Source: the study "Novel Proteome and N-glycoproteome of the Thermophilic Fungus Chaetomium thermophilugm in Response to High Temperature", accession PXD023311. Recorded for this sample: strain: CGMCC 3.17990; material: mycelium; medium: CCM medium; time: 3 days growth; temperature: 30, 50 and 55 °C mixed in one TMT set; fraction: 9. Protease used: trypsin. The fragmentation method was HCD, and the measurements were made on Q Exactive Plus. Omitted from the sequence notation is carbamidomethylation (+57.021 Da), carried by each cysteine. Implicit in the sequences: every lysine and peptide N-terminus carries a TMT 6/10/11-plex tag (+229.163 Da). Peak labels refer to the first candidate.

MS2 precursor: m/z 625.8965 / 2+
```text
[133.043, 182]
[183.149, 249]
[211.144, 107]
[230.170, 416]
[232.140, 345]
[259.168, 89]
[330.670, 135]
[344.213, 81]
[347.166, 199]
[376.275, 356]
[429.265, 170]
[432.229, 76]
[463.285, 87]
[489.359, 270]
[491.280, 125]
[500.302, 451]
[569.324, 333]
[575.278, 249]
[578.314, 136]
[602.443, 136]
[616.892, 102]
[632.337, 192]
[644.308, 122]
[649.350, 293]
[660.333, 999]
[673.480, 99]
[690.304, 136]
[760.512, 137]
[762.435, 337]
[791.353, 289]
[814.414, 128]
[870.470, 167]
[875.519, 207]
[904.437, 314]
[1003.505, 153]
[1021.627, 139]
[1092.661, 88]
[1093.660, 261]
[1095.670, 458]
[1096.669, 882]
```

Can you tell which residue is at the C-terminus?
K, lysine.

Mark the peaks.
| m/z | ion |
|---|---|
| 230.170 | intact tag |
| 344.213 | b2 |
| 376.275 | y1 |
| 463.285 | a3 |
| 489.359 | y2 |
| 491.280 | b3 |
| 578.314 | b4 |
| 602.443 | y3 |
| 616.892 | precursor-H2O²⁺ |
| 649.350 | b5 |
| 673.480 | y4 |
| 760.512 | y5 |
| 762.435 | b6 |
| 875.519 | b7 |

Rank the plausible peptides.
GGFSAILK
Est. probability: 0.99
Lower-ranked matches: none found

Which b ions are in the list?
b2, b3, b4, b5, b6 and b7.

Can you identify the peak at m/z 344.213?
For m/z 344.213, the assignment is b2: the first 2 residues (GG), charge 1+.

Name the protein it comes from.
Sterol 24-C-methyltransferase (CTHT_0006340, G0RYD9, Chaetomium thermophilum), residues 34 to 41.

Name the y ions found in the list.
y1, y2, y3, y4 and y5.